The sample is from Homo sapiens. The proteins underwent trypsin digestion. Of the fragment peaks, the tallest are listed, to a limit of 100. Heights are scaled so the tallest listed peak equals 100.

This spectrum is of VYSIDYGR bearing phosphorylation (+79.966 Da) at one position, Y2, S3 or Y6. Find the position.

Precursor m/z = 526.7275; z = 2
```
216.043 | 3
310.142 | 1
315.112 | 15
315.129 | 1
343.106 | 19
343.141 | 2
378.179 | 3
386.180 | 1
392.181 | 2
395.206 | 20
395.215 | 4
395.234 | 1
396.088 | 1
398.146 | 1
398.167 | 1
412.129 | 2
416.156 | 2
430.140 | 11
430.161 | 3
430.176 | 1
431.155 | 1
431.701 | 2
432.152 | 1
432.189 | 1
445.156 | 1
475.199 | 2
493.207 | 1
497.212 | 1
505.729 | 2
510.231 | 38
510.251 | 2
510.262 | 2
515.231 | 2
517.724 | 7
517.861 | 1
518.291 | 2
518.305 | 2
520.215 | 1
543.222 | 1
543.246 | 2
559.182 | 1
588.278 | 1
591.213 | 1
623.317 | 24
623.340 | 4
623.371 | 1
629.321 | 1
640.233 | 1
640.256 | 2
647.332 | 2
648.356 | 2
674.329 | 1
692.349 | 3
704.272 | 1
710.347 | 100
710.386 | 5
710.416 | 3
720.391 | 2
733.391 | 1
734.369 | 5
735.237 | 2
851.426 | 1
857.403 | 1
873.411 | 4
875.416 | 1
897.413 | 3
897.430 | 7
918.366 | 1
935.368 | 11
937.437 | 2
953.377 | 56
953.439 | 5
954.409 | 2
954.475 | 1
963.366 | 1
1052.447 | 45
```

Ion(s) b2+ at 343.106 and y6+ at 710.347: match for Y2, no match for S3. The modification must be on Y2, not on Y6, to fit y4+ at 510.231, y5+ at 623.317 and y6+ at 710.347. Y2 is the site: VY[Phospho]SIDYGR.

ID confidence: 99%
Fragment ions:
  395.21 y3+ +YGR
  510.23 y4+ +D
  623.32 y5+ +I
  710.35 y6+ +S
  953.38 y7+ +Y[Phospho]
  343.11 b2+ +VY[Phospho]
  430.14 b3+ +S
  543.22 b4+ +I
  378.18 y3-NH3+
  493.21 y4-NH3+
  935.37 y7-H2O+
  412.13 b3-H2O+
  640.23 b5-H2O+
  315.11 a2+
  515.23 a4+
  517.72 parent-H2O++
  1052.45 parent+
  392.18 int. IDY
  559.18 int. Y[Phospho]SID
  216.04 imm(Y(ph))